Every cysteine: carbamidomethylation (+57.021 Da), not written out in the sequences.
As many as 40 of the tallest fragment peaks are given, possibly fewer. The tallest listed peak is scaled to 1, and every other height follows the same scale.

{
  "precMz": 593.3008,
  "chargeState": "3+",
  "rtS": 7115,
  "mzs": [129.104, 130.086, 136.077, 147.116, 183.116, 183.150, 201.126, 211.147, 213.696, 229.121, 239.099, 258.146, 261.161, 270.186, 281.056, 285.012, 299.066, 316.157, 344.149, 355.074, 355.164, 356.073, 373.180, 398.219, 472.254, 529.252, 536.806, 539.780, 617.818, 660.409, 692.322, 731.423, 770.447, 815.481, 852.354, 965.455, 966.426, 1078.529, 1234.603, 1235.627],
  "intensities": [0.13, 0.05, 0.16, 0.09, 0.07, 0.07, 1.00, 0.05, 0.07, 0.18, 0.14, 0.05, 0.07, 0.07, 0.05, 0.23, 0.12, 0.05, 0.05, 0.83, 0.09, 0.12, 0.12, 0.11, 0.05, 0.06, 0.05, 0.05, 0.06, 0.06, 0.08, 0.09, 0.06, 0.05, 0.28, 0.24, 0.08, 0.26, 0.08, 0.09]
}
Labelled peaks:
mz,ion
147.116,y1
261.161,y2
398.219,y3
529.252,y4
692.322,y5
852.354,y6
965.455,y7
1078.529,y8
1234.603,y10
617.818,y10^2
229.121,b2
344.149,b3
129.104,y1-18
130.086,y1-17
201.126,a2
316.157,a3
258.146,int. SLG
270.186,int. LGV
136.077,imm(Y)
Top candidate: DLDSLGVLICYMHNK (99%)
Modifications: only the fixed ones | Monoisotopic mass: 1776.8539 Da | Backbone bonds with an ion: 11 of 14 | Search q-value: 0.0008 | Termini: one end was not made by the enzyme | Order not fixed by the main ion series: D1-L2, S4-L5, G6-V7

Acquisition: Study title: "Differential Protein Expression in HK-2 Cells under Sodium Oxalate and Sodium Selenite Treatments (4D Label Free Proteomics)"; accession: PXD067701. In terms of species, the sample is from Homo sapiens. Digested with trypsin. For these measurements the instrument was Q Exactive and fragmentation was done by HCD.